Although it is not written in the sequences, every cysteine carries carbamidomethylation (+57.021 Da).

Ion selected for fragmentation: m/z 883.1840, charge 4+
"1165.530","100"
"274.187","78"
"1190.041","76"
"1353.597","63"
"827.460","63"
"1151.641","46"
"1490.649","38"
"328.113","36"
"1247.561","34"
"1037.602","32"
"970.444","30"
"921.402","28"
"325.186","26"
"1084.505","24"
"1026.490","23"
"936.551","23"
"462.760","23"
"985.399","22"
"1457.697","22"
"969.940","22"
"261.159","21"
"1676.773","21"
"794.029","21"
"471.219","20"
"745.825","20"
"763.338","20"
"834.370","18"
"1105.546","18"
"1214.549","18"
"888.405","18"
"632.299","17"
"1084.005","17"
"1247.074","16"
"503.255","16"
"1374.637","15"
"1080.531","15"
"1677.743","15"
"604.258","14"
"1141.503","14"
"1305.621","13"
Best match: SQSSVKPLPINPDDLYVSVHGMPFSAMENDVR (0.99)
Monoisotopic mass: 3528.7017 Da; Precursor error: +1.5 ppm; Explained intensity: 82%; Protein match: RNA-binding protein 12 (RBM12, Q9NTZ6); Organism: Homo sapiens; Order not shown by the fragments: S1-Q2, S3-L8, S18-V19, G21-M22, P23-F24, N29-D30, V31-R32
Assignments:
  274.187 y2
  325.186 PIN internal
  328.113 PDD internal
  462.760 b9++
  471.219 b5-H2O
  503.255 y4
  604.258 PDDLY internal
  632.299 y5
  745.825 y13++
  763.338 y6
  827.460 b8
  834.370 y7
  888.405 y16++
  921.402 y8
  969.940 y17++
  970.444 y17++ M+1
  1026.490 y18++
  1037.602 b10
  1080.531 b20-NH3++
  1084.005 y19++
  1084.505 y19++ M+1
  1105.546 y30+++
  1141.503 y20++
  1151.641 b11
  1165.530 y10
  1190.041 y21++
  1247.074 y22++
  1353.597 y12
  1490.649 y13
  1676.773 y15

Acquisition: Species of origin: Homo sapiens. Recorded for this sample: strain: LoVo. Tandem mass spectra were obtained by HCD.